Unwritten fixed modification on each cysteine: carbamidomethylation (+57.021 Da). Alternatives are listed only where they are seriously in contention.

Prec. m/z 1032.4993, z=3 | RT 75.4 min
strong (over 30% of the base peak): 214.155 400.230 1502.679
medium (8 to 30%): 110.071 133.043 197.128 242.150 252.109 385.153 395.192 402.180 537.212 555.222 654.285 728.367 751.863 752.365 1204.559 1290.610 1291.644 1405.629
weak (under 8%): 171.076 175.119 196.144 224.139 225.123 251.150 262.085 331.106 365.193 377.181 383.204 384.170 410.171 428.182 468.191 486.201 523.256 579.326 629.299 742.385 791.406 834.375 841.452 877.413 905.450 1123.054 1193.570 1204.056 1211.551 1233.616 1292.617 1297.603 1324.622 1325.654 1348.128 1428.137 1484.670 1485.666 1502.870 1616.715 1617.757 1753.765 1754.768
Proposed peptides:
* QLCTSVYYTIIHNPN(+0.98)GSGTFIVNDPQR 85%
Chemical formula: C136H207N37O44S; Theoretical neutral mass: 3094.4818 Da; Bond coverage: 10 of 26; Protein match: Titin (TTN, Q8WZ42); Residues: 3660-3686; Organism: Homo sapiens; Order not shown by the fragments: Q1-L2, T4-I11, H12-N13, P14-G16, S17-F20, N23-D24, P25-Q26
Peak annotations: 110.071 [imm. H], 133.043 [imm. C(cam)], 175.119 [y1], 214.155 [a2], 224.139 [b2-H2O], 225.123 [b2-NH3], 242.150 [b2], 251.150 [IH internal], 252.109 [HN internal], 262.085 [CT internal], 365.193 [IHN internal], 383.204 [y3-NH3], 384.170 [b3-H2O], 385.153 [b3-NH3], 400.230 [y3], 402.180 [b3], 410.171 [YYT-H2O internal], 428.182 [YYT internal], 486.201 [b4-NH3], 629.299 [y5], 728.367 [y6], 751.863 [y14²⁺], 752.365 [y14²⁺ isotope], 834.375 [b7-H2O], 841.452 [y7], 877.413 [y16²⁺], 1233.616 [y11], 1325.654 [b11-NH3]

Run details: The sample under study is from Homo sapiens. Digestion enzyme: trypsin. Fragmentation mode: HCD.